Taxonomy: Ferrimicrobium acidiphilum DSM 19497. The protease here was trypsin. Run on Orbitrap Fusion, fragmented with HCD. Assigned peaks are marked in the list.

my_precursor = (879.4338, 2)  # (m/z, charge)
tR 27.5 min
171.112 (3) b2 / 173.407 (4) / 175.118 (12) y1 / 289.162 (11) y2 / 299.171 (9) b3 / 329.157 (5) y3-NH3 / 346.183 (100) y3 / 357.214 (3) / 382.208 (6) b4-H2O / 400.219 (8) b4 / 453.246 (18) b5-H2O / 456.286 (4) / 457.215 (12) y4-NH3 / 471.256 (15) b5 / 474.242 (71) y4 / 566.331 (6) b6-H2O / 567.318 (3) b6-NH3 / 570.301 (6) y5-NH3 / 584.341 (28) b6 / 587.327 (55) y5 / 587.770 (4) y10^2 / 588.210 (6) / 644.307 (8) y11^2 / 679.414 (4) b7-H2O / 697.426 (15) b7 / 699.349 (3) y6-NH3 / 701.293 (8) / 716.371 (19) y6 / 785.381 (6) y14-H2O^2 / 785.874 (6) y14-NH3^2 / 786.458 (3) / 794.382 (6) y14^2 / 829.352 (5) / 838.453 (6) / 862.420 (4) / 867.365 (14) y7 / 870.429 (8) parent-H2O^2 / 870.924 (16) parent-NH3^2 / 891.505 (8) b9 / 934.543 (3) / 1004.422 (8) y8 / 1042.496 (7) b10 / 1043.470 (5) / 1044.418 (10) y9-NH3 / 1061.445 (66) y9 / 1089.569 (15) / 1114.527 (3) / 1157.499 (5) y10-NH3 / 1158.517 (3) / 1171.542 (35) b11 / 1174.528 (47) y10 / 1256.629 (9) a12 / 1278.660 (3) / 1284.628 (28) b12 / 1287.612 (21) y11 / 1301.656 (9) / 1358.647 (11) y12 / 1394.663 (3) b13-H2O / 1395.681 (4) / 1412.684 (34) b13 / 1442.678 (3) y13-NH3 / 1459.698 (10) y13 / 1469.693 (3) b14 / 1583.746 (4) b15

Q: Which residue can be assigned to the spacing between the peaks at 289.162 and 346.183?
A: Taking the difference yields 57.021, in agreement with glycine (G), residue mass 57.021.

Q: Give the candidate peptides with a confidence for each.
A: AVQTALIGHC[Trioxidation]ELQGNR
Match probability: 0.90

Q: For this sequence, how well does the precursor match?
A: From the calculated m/z, 879.4336, an error of +0.2 ppm follows.

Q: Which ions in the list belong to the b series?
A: b2, b3, b4, b5, b6, b7, b9, b10, b11, b12, b13, b14 and b15.

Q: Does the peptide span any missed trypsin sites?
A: None were missed.